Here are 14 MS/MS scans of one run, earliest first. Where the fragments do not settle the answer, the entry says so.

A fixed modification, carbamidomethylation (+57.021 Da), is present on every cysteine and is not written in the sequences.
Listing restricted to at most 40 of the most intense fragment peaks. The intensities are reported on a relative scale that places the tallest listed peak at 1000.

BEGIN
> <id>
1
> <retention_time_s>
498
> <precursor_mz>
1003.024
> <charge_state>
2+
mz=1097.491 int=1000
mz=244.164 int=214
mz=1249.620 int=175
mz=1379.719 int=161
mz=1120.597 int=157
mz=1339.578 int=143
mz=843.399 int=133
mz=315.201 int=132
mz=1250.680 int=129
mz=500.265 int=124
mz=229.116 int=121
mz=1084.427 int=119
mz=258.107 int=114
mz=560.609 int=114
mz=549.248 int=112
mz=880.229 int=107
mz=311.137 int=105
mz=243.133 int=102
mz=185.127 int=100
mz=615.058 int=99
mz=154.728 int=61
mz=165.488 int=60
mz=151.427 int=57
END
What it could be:
1. ALEQALEEMAEIYVVAPK isolated at M+1, probability 0.85
2. ALEQALENM[+15.9949]AEIYVVAPK, probability 0.05
Another sequence also explains some of the peaks.
Modifications: none; Molecular formula: C90H146N20O29S; Calculated mass: 2003.0285 Da; Share of listed intensity explained: 21%; Order not shown by the fragments: A1-L2, E3-E7, M9-V15, P17-K18
Assignments (top candidate): 185.127 = b(2), 244.164 = y(2), 315.201 = y(3), 1120.597 = y(10), 1249.620 = y(11)

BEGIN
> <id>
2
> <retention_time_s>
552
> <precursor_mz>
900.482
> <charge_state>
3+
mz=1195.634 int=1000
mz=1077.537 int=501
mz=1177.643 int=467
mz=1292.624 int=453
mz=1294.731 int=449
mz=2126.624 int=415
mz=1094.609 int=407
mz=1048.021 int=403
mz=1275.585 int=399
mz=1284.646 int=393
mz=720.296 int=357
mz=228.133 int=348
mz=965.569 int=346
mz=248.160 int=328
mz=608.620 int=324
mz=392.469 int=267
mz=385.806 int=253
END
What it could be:
1. KPAVILDLDETVLNTFDYAGYLTK, probability 0.90
Modifications: none; Molecular formula: C125H195N27O39; Calculated mass: 2698.4105 Da; Share of listed intensity explained: 52%; Order not shown by the fragments: K1-D9, T11-V12, N14-T15, F16-L22, T23-K24
Assignments: 228.133 = int. LN, 248.160 = y(2), 965.569 = b(9), 1077.537 = y(9), 1094.609 = b(10), 1177.643 = b(11)-H2O, 1275.585 = y(11)-NH3, 1292.624 = y(11), 1294.731 = b(12)

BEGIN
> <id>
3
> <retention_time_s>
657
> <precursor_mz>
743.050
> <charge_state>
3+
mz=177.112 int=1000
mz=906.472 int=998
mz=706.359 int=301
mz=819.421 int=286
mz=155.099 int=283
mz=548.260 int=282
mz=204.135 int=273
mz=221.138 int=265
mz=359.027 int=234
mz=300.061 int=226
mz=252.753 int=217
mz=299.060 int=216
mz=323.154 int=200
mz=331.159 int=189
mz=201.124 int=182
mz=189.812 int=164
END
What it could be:
1. GFEAM[+15.9949]STLIELLSLCQTLKG, probability 0.60
2. other, probability 0.40
Assignments: 201.124 = y(4)-NH3(2+), 204.135 = y(2), 706.359 = y(6), 819.421 = y(7), 906.472 = y(8)

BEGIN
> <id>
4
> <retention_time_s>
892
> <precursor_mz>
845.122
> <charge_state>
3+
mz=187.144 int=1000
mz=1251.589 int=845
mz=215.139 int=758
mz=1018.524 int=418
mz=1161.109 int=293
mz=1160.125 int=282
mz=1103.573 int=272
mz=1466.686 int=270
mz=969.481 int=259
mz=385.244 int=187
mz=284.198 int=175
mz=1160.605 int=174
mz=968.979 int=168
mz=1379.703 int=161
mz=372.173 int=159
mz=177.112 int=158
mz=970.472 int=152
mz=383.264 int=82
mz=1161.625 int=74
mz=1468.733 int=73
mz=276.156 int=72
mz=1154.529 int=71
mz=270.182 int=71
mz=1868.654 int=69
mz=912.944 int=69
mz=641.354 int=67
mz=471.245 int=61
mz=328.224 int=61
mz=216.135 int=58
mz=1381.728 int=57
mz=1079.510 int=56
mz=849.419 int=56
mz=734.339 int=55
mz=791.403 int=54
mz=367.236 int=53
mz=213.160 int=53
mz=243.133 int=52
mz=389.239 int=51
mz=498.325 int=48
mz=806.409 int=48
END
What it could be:
1. TLLGVVLEEISKPSFECLELEK, probability 0.90
Modifications: only the fixed ones; Molecular formula: C114H189N25O37S; Calculated mass: 2532.3397 Da; Share of listed intensity explained: 64%; Order not shown by the fragments: T1-L2, V5-S11, S14-E16, C17-E19, E21-K22
Assignments: 187.144 = a(2), 213.160 = int. VL, 215.139 = b(2), 216.135 = int. SK, 243.133 = int. LE, 270.182 = int. LGV, 276.156 = y(2), 284.198 = int. LLG, 328.224 = b(3), 367.236 = b(4)-H2O, 372.173 = int. LEE, 383.264 = int. LLGV, 385.244 = b(4), 389.239 = y(3), 471.245 = int. VLEE, 791.403 = y(6), 1103.573 = y(19)(2+), 1154.529 = y(9), 1160.125 = y(20)(2+), 1251.589 = y(10), 1379.703 = y(11)

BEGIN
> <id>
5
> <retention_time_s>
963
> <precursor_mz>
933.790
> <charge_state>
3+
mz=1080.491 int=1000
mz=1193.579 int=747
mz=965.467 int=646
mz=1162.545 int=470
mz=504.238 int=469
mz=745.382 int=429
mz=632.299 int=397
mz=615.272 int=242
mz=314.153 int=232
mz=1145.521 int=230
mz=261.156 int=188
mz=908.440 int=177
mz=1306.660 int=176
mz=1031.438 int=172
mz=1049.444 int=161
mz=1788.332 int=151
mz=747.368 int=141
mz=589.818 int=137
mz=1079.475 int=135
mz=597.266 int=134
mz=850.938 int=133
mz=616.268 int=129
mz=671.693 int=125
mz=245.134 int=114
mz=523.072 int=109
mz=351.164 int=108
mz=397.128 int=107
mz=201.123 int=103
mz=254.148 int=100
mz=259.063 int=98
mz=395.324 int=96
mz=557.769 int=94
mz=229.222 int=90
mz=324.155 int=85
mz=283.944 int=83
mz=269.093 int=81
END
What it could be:
1. FSQNELNDTLMLSLLDGYIQNENK, probability 0.90
Modifications: none; Molecular formula: C121H191N31O43S; Calculated mass: 2798.3433 Da; Share of listed intensity explained: 72%; Order not shown by the fragments: F1-T9, M11-S13, N21-E22, N23-K24
Assignments: 201.123 = int. LS, 245.134 = int. LM, 261.156 = y(2), 504.238 = y(4), 615.272 = y(5)-NH3, 616.268 = y(5)-NH3 isotope, 632.299 = y(5), 745.382 = y(6), 908.440 = y(7), 965.467 = y(8), 1031.438 = b(9)-H2O, 1049.444 = b(9), 1080.491 = y(9), 1145.521 = b(10)-NH3, 1162.545 = b(10), 1193.579 = y(10), 1306.660 = y(11)

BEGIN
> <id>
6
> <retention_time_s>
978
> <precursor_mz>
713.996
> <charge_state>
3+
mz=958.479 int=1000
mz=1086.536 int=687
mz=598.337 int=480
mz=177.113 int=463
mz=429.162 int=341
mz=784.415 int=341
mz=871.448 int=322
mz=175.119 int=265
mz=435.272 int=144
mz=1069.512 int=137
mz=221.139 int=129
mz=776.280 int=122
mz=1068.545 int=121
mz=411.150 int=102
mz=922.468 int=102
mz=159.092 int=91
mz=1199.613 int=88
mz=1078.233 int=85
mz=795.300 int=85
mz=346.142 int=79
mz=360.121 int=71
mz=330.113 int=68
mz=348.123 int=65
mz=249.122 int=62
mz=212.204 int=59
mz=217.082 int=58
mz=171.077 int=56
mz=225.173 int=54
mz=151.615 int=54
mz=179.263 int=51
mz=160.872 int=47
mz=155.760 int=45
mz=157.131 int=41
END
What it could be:
1. ETDTMDTFIQSSWYFLR, probability 0.99
Modifications: none; Molecular formula: C97H138N22O31S; Calculated mass: 2138.9619 Da; Share of listed intensity explained: 72%; Order not shown by the fragments: E1-F8, F15-L16
Assignments: 159.092 = imm W, 175.119 = y(1), 217.082 = int. TD, 249.122 = int. TF, 330.113 = int. DTM-H2O, 348.123 = int. DTM, 429.162 = b(4)-H2O, 435.272 = y(3), 598.337 = y(4), 776.280 = b(7)-H2O, 784.415 = y(5), 871.448 = y(6), 958.479 = y(7), 1069.512 = y(8)-NH3, 1086.536 = y(8), 1199.613 = y(9)

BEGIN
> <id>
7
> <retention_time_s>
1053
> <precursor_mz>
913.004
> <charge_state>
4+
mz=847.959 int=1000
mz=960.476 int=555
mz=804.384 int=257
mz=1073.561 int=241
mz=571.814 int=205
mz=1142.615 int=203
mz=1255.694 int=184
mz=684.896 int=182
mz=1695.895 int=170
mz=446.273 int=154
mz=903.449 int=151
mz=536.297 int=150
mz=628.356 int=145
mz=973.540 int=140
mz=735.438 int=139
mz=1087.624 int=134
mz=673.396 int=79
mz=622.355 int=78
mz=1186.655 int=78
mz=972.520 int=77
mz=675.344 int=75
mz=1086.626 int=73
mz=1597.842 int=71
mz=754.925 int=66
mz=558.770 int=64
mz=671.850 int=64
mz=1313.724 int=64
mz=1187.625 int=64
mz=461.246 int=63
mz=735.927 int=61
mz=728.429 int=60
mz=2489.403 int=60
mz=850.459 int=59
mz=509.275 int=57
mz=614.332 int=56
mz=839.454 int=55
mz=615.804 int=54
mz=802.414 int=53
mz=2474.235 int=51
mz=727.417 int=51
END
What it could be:
1. SIQSLKPSMVALITGLSEVPPAGSVLIGVENDSIAR, probability 0.90
Modifications: none; Molecular formula: C160H274N42O52S; Calculated mass: 3647.9808 Da; Share of listed intensity explained: 70%; Order not shown by the fragments: S1-M9, T14-V19, P21-V25, N31-D32, S33-R36
Assignments: 446.273 = y(4), 509.275 = int. PPAGSV, 536.297 = b(10)(2+), 571.814 = b(11)(2+), 628.356 = b(12)(2+), 675.344 = y(6), 684.896 = b(13)(2+), 754.925 = b(15)-H2O(2+), 804.384 = y(7), 839.454 = y(17)-NH3(2+), 847.959 = y(17)(2+), 903.449 = y(8), 960.476 = y(9), 972.520 = b(9), 1073.561 = y(10), 1142.615 = b(11), 1186.655 = y(11), 1255.694 = b(12), 1597.842 = y(16)

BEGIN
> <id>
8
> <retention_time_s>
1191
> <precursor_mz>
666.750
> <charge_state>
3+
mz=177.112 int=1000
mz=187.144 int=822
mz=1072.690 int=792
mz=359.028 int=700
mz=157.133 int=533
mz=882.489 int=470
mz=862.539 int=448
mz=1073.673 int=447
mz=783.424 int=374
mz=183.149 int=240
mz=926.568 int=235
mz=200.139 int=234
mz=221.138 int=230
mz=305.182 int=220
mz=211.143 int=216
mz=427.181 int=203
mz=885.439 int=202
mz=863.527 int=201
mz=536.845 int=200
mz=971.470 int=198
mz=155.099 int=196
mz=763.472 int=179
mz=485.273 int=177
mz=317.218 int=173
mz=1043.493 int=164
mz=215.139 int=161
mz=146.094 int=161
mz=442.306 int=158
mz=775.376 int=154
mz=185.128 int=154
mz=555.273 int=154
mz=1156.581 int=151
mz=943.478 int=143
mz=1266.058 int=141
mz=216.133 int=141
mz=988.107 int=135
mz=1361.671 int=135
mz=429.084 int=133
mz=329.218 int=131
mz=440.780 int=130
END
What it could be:
1. ALSNVLSKIPIVGYLILGK, probability 0.90
Modifications: none; Molecular formula: C95H164N22O24; Calculated mass: 1997.2289 Da; Share of listed intensity explained: 22%; Order not shown by the fragments: A1-L2, S3-V5, L6-I9, P10-I11, G13-I16, L17-K19
Assignments: 157.133 = a(2), 185.128 = b(2), 317.218 = y(3), 329.218 = int. LSK, 442.306 = int. LSKI, 485.273 = b(5), 536.845 = y(10)(2+), 763.472 = y(7), 862.539 = y(8), 926.568 = b(9)

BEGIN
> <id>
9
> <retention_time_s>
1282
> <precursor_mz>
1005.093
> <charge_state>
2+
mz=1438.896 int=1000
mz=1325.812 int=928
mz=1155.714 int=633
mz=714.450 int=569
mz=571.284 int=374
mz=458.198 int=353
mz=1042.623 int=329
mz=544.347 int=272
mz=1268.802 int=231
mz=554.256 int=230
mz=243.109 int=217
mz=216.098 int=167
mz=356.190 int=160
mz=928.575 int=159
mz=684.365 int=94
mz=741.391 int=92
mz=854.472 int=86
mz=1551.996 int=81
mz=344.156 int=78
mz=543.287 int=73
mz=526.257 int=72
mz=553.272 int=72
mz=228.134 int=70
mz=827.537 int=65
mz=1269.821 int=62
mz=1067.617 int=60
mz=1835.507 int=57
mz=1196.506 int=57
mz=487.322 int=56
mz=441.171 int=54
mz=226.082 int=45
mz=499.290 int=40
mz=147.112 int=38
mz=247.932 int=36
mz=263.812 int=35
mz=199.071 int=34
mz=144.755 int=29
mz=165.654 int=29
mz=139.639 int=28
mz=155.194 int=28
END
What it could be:
1. SQQNILGIINTIGLGNILK, probability 0.99
Modifications: none; Molecular formula: C89H157N25O27; Calculated mass: 2008.1681 Da; Share of listed intensity explained: 93%; Order not shown by the fragments: S1-Q2, G13-L14, N16-L18
Assignments: 147.112 = y(1), 199.071 = b(2)-NH3, 216.098 = b(2), 228.134 = int. NI, 243.109 = int. QN, 344.156 = b(3), 356.190 = int. QNI, 441.171 = b(4)-NH3, 458.198 = b(4), 487.322 = y(4), 543.287 = a(5), 544.347 = y(5), 553.272 = b(5)-H2O, 554.256 = b(5)-NH3, 571.284 = b(5), 684.365 = b(6), 714.450 = y(7), 741.391 = b(7), 827.537 = y(8), 854.472 = b(8), 928.575 = y(9), 1042.623 = y(10), 1155.714 = y(11), 1268.802 = y(12), 1269.821 = y(12) isotope, 1325.812 = y(13), 1438.896 = y(14), 1551.996 = y(15)

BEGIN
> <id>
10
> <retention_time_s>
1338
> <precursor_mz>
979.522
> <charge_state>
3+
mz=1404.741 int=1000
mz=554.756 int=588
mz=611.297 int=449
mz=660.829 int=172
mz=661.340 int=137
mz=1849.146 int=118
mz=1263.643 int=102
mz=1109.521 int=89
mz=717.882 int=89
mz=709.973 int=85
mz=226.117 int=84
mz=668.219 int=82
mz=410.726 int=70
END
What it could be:
1. RHGGDEDLLDIVLVPGAYELPFILER, probability 0.35
2. RHGGDEDLLDLVLVPGAYELPFILER, probability 0.25
3. other, probability 0.40
The I/L forms fit the peaks equally well.
Assignments (top candidate): 226.117 = int. PGA, 554.756 = b(10)(2+), 611.297 = b(11)(2+), 660.829 = b(12)(2+), 661.340 = b(12)(2+) isotope, 1404.741 = y(12)

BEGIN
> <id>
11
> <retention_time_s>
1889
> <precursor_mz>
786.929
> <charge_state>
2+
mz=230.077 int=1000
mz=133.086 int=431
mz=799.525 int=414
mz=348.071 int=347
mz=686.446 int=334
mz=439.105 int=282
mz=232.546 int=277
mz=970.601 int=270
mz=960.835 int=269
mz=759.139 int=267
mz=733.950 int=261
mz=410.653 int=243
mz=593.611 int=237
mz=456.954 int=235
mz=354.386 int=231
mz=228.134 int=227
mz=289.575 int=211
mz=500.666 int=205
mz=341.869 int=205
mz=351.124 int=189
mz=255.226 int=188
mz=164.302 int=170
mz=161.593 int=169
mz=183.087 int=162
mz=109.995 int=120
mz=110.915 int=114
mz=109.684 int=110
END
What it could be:
1. DNLNWMIALIIEK, probability 0.90
Modifications: none; Molecular formula: C72H117N17O20S; Calculated mass: 1571.8382 Da; Share of listed intensity explained: 24%; Order not shown by the fragments: D1-N2, L3-M6, A8-K13
Assignments: 230.077 = b(2), 686.446 = y(6), 799.525 = y(7)

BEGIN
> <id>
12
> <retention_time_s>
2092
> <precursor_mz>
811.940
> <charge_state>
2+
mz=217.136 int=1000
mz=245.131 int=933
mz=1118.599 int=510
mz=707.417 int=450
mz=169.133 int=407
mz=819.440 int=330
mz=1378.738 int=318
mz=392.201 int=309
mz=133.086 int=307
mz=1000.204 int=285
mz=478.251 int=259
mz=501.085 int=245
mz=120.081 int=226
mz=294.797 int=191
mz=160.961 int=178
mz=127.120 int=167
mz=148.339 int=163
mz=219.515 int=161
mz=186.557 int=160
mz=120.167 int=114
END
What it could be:
1. LMFLDALVEITETK, probability 0.90
Modifications: none; Molecular formula: C74H123N15O23S; Calculated mass: 1621.8637 Da; Share of listed intensity explained: 58%; Order not shown by the fragments: L1-M2, D5-L7, V8-I10, T11-K14
Assignments: 120.081 = imm F, 217.136 = a(2), 245.131 = b(2), 392.201 = b(3), 478.251 = y(4), 819.440 = y(7), 1118.599 = y(10), 1378.738 = y(12)

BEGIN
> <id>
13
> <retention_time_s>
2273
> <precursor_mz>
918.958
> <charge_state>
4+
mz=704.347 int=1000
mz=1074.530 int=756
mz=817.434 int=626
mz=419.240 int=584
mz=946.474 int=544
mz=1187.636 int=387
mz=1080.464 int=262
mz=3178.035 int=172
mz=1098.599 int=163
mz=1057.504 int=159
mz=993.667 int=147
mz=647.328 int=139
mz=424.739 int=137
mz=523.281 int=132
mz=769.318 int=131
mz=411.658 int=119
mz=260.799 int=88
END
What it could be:
1. TSTADFNNQTPQINQAQNLANTLIQELGNNPFR, probability 0.90
Modifications: none; Molecular formula: C156H246N48O55; Calculated mass: 3671.7928 Da; Share of listed intensity explained: 73%; Order not shown by the fragments: T1-T10, P11-I24, P31-R33
Assignments: 419.240 = y(3), 647.328 = y(5), 704.347 = y(6), 817.434 = y(7), 946.474 = y(8), 1057.504 = y(9)-NH3, 1074.530 = y(9), 1080.464 = b(10)

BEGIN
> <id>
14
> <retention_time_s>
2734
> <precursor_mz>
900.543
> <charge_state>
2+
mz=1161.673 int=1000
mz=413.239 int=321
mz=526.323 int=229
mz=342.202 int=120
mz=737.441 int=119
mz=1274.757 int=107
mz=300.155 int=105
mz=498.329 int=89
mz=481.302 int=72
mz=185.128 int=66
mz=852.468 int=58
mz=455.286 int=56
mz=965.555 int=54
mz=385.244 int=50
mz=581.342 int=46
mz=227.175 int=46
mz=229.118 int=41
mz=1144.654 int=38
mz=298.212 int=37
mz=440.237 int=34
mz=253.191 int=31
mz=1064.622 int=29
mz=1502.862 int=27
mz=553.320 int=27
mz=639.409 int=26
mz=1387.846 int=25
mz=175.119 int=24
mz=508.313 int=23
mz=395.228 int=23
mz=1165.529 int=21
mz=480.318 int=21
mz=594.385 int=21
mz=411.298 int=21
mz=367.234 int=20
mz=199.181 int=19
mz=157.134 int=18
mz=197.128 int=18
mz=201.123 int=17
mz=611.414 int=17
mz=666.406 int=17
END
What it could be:
1. IALDLLPVIDALLGAHR, probability 0.99
Modifications: none; Molecular formula: C83H142N22O22; Calculated mass: 1799.0669 Da; Share of listed intensity explained: 93%; Order not shown by the fragments: I1-A2, G14-H16
Assignments: 157.134 = a(2), 175.119 = y(1), 185.128 = b(2), 197.128 = int. PV, 199.181 = int. LL-CO, 201.123 = int. LD-CO, 227.175 = int. LL, 229.118 = int. LD, 298.212 = b(3), 300.155 = int. ALD, 342.202 = int. LDL, 385.244 = a(4), 395.228 = b(4)-H2O, 413.239 = b(4), 440.237 = y(4), 455.286 = int. LDLL, 498.329 = a(5), 508.313 = b(5)-H2O, 526.323 = b(5), 553.320 = y(5), 581.342 = y(11)(2+), 611.414 = a(6), 639.409 = b(6), 666.406 = y(6), 737.441 = y(7), 852.468 = y(8), 965.555 = y(9), 1064.622 = y(10), 1144.654 = y(11)-NH3, 1161.673 = y(11), 1274.757 = y(12), 1387.846 = y(13), 1502.862 = y(14)

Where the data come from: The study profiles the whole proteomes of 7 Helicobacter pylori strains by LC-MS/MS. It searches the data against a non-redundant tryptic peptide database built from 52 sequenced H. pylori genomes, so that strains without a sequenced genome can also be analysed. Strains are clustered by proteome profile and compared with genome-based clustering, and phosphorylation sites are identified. Cleavage enzyme: trypsin.